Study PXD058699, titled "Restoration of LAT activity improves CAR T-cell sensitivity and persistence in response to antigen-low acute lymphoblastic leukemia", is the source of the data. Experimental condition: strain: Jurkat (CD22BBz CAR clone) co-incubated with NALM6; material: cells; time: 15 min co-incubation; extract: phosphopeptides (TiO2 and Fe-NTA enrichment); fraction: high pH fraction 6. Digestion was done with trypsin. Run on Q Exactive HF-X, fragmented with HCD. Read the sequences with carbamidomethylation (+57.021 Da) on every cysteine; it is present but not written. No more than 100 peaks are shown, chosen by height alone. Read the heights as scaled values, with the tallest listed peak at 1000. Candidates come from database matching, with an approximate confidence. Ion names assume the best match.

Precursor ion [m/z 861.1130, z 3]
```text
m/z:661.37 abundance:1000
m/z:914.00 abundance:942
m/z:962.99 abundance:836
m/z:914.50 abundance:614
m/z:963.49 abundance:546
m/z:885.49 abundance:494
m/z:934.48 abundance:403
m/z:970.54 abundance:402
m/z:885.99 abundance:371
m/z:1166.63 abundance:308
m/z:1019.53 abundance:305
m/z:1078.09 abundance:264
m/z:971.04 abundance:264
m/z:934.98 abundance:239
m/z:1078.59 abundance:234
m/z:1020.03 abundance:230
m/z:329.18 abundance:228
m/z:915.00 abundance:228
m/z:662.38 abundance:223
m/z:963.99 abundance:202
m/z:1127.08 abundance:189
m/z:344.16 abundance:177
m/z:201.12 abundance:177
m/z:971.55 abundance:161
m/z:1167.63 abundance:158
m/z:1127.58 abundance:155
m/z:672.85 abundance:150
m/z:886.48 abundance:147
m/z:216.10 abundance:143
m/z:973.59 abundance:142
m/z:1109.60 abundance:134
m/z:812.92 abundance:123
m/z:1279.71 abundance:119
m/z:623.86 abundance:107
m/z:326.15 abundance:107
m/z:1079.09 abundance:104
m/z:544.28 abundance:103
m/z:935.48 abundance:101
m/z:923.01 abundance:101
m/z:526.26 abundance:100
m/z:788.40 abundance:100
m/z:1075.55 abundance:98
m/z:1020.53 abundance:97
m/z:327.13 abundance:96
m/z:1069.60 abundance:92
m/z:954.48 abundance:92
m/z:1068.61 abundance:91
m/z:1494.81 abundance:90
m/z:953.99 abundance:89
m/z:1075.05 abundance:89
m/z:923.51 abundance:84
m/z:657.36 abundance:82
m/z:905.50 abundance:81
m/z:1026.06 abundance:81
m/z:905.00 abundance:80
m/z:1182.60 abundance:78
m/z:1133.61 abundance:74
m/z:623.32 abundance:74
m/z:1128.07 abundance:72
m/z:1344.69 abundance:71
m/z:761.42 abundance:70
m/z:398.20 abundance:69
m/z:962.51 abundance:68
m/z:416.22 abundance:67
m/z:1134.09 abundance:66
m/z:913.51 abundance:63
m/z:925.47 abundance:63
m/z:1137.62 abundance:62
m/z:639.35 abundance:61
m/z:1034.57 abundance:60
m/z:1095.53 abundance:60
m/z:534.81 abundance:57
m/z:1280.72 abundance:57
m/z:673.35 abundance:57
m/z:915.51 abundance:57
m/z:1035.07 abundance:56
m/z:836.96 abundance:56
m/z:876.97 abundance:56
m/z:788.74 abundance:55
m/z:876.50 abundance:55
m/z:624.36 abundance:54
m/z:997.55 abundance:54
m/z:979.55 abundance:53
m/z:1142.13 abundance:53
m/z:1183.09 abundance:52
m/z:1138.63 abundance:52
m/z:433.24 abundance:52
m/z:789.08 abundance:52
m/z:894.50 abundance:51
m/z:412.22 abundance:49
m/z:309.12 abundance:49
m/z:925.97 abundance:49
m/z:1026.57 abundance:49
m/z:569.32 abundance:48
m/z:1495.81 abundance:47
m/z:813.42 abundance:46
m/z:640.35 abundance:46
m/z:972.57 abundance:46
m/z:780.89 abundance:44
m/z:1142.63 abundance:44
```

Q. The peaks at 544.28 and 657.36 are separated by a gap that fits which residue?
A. Peak-to-peak difference 113.08; matches leucine or isoleucine (L/I), residue mass 113.08.

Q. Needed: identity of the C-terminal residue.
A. Arginine (R)

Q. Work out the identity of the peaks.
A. 661.37 [y6] | 1095.53 [y10] | 1344.69 [y12] | 672.85 [y12²⁺] | 780.89 [y14²⁺] | 934.48 [y17²⁺] | 962.99 [y18²⁺] | 1019.53 [y19²⁺] | 1127.08 [y21²⁺] | 201.12 [b2] | 329.18 [b3] | 416.22 [b4] | 544.28 [b5] | 657.36 [b6] | 997.55 [y10-H3PO4] | 623.86 [y12-H3PO4²⁺] | 836.96 [y16-H3PO4²⁺] | 885.49 [y17-H3PO4²⁺] | 925.47 [y17-H2O²⁺] | 914.00 [y18-H3PO4²⁺] | 953.99 [y18-H2O²⁺] | 970.54 [y19-H3PO4²⁺] | 1034.57 [y20-H3PO4²⁺] | 1075.05 [y20-NH3²⁺] | 1078.09 [y21-H3PO4²⁺] | 1142.13 [y22-H3PO4²⁺] | 1182.60 [y22-NH3²⁺] | 398.20 [b4-H2O] | 526.26 [b5-H2O] | 639.35 [b6-H2O] | 216.10 [int. QS] | 326.15 [int. QSQ-H2O] | 344.16 [int. QSQ] | 624.36 [y12-H3PO4²⁺+i] | 662.38 [y6+i] | 673.35 [y12²⁺+i] | 885.99 [y17-H3PO4²⁺+i] | 886.48 [y17-H3PO4²⁺+2i] | 914.50 [y18-H3PO4²⁺+i] | 915.00 [y18-H3PO4²⁺+2i] | 915.51 [y18-H3PO4²⁺+3i] | 934.98 [y17²⁺+i] | 935.48 [y17²⁺+2i] | 963.49 [y18²⁺+i] | 963.99 [y18²⁺+2i] | 971.04 [y19-H3PO4²⁺+i] | 971.55 [y19-H3PO4²⁺+2i] | 1020.03 [y19²⁺+i] | 1020.53 [y19²⁺+2i] | 1035.07 [y20-H3PO4²⁺+i] | 1075.55 [y20-NH3²⁺+i] | 1078.59 [y21-H3PO4²⁺+i] | 1079.09 [y21-H3PO4²⁺+2i] | 1127.58 [y21²⁺+i] | 1128.07 [y21²⁺+2i] | 1142.63 [y22-H3PO4²⁺+i] | 1183.09 [y22-NH3²⁺+i]

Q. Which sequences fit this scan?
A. TVQSQIGPPLTDSR[Label:13C(6)]PLGS[Phospho]PPNATR[Label:13C(6)]
Confidence: almost certain, 98%

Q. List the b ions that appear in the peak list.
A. b2, b3, b4, b5 and b6.

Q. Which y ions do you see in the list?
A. y6, y10, y12, y14, y17, y18, y19 and y21.

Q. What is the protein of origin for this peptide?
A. PHD finger protein 12 (PHF12, Q96QT6), residues 645 to 668.